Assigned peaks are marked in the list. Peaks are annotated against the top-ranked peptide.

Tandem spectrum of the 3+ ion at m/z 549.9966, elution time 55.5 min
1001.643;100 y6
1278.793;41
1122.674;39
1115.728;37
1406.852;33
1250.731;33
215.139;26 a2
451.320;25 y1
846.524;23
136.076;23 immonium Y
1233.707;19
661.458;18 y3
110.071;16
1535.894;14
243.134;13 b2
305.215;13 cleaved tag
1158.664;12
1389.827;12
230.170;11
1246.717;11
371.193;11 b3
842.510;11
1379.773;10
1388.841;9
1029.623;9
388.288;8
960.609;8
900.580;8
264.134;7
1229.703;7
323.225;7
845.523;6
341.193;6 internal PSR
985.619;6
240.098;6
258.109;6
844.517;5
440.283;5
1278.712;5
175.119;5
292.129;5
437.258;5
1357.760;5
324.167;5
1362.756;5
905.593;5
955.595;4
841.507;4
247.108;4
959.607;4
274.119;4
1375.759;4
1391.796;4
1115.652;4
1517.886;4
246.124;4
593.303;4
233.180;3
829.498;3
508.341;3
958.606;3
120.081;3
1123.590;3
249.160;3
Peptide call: LEQYLPSRPLK(+304.21) [confident]
Calculated mass: 1646.9680 Da
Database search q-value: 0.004

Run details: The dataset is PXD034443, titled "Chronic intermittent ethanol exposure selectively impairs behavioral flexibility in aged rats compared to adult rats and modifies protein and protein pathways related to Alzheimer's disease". Material from Rattus norvegicus was analysed. Experimental condition: material: hippocampus; time: young adult (8 weeks old at start); tmt mix: ethanol gavage and water gavage rats; fraction: 4. Proteins were cut into peptides with trypsin. What were the spectra measured on? Q Exactive HF.